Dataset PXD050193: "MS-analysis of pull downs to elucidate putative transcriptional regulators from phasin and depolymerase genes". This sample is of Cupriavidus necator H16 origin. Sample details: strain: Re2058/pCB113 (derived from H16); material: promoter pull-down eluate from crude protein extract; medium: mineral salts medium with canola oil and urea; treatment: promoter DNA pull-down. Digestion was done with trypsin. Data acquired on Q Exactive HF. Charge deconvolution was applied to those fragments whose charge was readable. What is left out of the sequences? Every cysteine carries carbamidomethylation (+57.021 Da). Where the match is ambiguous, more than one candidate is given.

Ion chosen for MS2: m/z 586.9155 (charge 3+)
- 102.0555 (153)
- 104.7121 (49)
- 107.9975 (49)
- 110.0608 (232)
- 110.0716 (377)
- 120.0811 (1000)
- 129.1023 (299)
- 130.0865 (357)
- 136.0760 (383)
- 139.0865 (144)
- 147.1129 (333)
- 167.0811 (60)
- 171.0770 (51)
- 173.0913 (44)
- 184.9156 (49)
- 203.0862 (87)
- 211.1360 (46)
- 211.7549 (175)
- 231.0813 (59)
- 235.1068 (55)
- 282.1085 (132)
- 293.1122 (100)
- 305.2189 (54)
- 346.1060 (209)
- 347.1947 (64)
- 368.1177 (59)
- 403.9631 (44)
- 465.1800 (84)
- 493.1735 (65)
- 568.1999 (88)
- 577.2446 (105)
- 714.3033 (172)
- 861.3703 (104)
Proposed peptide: (+26)-M(ox)GDFYELFHDDAEK
Confidence in the match: 0.85
Alternatives: something else, probability 0.15
Modifications: an acetaldehyde adduct on the N-terminus and oxidation on M1; Mass error: +0.2 ppm; Cleavages seen: 8 of 13; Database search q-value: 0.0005; Organism: Cupriavidus necator; Precursor neutral mass: 1757.725 Da; Order taken from the database: M1-G2, Y5-L7, A12-E13
Peaks accounted for: {"E immonium": 102.0555, "H immonium": 110.0716, "F immonium": 120.0811, "y1-H2O": 129.1023, "y1-NH3": 130.0865, "Y immonium": 136.0760, "y1": 147.1129, "b2-CH4SO": 167.0811, "a2": 203.0862, "b2": 231.0813, "b3-CH4SO": 282.1085, "int(YE)": 293.1122, "b3": 346.1060, "y3": 347.1947, "int(HDD)": 368.1177, "a4": 465.1800, "b4": 493.1735, "y5": 577.2446, "y6": 714.3033, "y7": 861.3703}